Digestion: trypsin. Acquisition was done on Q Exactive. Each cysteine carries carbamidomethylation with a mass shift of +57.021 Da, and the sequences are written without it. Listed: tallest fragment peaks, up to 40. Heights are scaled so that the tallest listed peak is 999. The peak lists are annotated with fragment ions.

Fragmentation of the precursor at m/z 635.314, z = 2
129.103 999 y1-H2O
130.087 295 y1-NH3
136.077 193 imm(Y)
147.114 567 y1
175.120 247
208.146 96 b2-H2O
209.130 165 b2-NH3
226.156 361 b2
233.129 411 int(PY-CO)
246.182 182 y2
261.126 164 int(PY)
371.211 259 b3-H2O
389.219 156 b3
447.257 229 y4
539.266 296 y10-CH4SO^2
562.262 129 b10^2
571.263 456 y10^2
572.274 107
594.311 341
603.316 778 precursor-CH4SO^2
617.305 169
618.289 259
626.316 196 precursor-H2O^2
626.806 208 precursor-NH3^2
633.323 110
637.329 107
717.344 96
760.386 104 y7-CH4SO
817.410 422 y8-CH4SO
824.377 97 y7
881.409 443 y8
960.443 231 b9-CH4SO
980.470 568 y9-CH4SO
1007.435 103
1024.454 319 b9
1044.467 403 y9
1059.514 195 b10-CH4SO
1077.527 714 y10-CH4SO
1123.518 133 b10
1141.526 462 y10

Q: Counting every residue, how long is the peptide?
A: Residues: 11.

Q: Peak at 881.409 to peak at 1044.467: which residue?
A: The match is tyrosine (Y): gap 163.058, residue mass 163.063.

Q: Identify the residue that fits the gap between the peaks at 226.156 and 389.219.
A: The gap comes to 163.063. The residue that fits is tyrosine (Y), residue mass 163.063.

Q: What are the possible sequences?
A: KPYGTM(+15.99)ESNVK
Match probability: 99%

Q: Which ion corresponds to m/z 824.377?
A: The signal at m/z 824.377 is annotated y7: the last 7 residues (TMESNVK), charge 1+.

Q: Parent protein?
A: Peptidyl-prolyl cis-trans isomerase CYP37, chloroplastic (CYP37, P82869), residues 161 to 171 (not unique: other genes encoding it, 2).

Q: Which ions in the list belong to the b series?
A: b2, b3, b9 and b10.